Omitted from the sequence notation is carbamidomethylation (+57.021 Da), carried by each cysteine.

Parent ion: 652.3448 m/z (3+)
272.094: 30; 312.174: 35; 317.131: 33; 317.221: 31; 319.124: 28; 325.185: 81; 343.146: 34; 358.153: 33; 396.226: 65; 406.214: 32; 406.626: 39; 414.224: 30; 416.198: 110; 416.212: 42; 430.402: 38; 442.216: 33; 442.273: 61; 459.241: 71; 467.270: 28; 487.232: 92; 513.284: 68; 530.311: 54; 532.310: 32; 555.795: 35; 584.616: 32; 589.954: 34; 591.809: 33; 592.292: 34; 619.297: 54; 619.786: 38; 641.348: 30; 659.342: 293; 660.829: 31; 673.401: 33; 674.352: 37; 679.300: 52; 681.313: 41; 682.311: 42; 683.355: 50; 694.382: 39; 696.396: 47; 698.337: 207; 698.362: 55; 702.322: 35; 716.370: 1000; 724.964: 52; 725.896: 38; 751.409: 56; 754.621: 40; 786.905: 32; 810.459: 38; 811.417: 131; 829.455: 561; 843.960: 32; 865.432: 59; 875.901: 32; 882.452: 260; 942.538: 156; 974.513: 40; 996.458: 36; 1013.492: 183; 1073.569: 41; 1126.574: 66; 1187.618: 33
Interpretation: MGQVAPNLAMLIGEQVGAR
Posterior probability: 99%
Mass error: -0.1 ppm
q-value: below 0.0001
Observed mass: 1954.013 Da
Residues the ladder does not order: M1-Q3, P6-N7, Q15-R19
Peak assignments: 317.131 [b(3)] | 325.185 [int(PNL)] | 396.226 [int(QVAP)] | 416.198 [b(4)] | 459.241 [a(5)] | 487.232 [b(5)] | 513.284 [y(5)-NH3] | 530.311 [y(5)] | 641.348 [y(6)-H2O] | 659.342 [y(6)] | 681.313 [b(7)-NH3] | 698.337 [b(7)] | 698.362 [y(7)-H2O] | 716.370 [y(7)] | 725.896 [y(14)-H2O²⁺] | 811.417 [b(8)] | 829.455 [y(8)] | 865.432 [b(9)-NH3] | 882.452 [b(9)] | 942.538 [y(9)] | 996.458 [b(10)-NH3] | 1013.492 [b(10)] | 1073.569 [y(10)] | 1126.574 [b(11)]

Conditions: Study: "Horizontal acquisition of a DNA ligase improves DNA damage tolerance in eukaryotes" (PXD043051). Taxon: Adineta vaga. Conditions of this sample: material: whole animal soluble protein extract. Protein digestion was performed with trypsin. The instrument was timsTOF Pro.